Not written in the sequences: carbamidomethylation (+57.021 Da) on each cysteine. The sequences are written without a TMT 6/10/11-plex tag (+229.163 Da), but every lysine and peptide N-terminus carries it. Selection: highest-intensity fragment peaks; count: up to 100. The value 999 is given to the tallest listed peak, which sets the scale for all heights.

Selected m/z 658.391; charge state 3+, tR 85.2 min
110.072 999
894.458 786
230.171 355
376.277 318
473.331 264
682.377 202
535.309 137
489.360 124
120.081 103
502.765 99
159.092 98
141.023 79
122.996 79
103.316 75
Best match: FASFPDHLVIQIK (90%)
Modifications: only the fixed ones; Theoretical neutral mass: 1972.1552 Da; Explained intensity: 81%; Cleavages seen: 5 of 12; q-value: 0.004; Taxon: Danio rerio
Marked peaks: 110.072 -> imm H; 894.458 -> b6; 230.171 -> whole tag; 376.277 -> y1; 682.377 -> b4; 535.309 -> b3; 489.360 -> y2; 120.081 -> imm F

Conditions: Origin (species): Danio rerio. Zebrafish were exposed for 21 days to the aromatase inhibitor fadrozole at 0, 0.1, 1 and 10 µg/L in a fish short-term reproduction assay to link aromatase inhibition with reproductive effects. Liver and gonad proteomes of each sex were quantified by TMT-6plex, with the dose groups and replicates pooled into one multiplexed run per tissue. Experimental condition: material: testis; time: 21 days exposure. The digest was prepared with trypsin. The instrument in this experiment was Q Exactive.